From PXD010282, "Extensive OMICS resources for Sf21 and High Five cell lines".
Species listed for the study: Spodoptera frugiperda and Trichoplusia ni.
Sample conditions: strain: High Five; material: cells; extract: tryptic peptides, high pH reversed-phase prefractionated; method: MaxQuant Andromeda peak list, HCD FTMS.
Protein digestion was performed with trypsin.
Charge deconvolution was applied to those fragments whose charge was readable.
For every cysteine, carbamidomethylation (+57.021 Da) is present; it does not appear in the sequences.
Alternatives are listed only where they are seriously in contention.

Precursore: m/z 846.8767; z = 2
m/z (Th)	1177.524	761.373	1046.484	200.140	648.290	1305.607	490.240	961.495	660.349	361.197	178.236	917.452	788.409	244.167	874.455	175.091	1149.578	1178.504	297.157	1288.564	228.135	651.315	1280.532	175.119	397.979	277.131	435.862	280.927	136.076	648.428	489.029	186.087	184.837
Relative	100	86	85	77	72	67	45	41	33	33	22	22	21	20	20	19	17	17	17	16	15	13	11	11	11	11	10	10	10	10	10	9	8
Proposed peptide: AMGQQMEEQGIEWR
Certainty: 99%
Alternative assignments: none in contention
Mods: none
Calculated mass: 1691.7396 Da
Bonds covered: 9 of 13
Order not shown by the fragments: A1-Q4, G10-I11
Assignments: 175.119 [y(1)], 361.197 [y(2)], 490.240 [y(3)], 660.349 [y(5)], 788.409 [y(6)], 917.452 [y(7)], 1046.484 [y(8)], 1177.524 [y(9)], 1305.607 [y(10)], 1288.564 [y(10)-NH3], 175.091 [a(2)], 186.087 [int. GQ]